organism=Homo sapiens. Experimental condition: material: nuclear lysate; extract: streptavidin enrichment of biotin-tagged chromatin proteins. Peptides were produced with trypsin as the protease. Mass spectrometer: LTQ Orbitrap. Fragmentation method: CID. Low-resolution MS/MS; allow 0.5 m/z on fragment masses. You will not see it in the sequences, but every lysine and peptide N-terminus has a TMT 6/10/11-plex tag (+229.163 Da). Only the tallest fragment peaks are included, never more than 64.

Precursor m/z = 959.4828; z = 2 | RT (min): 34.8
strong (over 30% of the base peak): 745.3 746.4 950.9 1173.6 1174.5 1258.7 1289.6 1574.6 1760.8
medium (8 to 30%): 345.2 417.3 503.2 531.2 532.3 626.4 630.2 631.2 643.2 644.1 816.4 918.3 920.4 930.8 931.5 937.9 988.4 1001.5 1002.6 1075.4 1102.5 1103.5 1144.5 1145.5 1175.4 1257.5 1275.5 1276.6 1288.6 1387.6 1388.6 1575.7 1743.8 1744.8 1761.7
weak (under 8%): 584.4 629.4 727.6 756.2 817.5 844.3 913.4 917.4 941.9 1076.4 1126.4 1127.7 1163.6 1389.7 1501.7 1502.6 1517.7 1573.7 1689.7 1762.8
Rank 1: DGEVDATASSIPELER
Assignment confidence: high, 99%
Modified residues: only the fixed ones | Formula: C77[13C]4H133N20[15N]O32 | Share of listed intensity explained: 49% | Species: Homo sapiens | Measured neutral mass: 1916.951 Da
Matched peaks: 417.3 -> y3, 643.2 -> y5, 756.2 -> y6, 1001.5 -> y9, 1102.5 -> y10, 1173.6 -> y11, 1288.6 -> y12, 1387.6 -> y13, 1573.7 -> y15, 345.2 -> b1, 531.2 -> b3, 630.2 -> b4, 745.3 -> b5, 816.4 -> b6, 917.4 -> b7, 988.4 -> b8, 1075.4 -> b9, 1275.5 -> b11, 1501.7 -> b13, 1743.8 -> b15, 913.4 -> y8-NH3, 727.6 -> b5-H2O, 1144.5 -> b10-H2O, 1257.5 -> b11-H2O, 503.2 -> a3, 950.9 -> prec-H2O²⁺, 746.4 -> b5 isotope, 817.5 -> b6 isotope, 1076.4 -> b9 isotope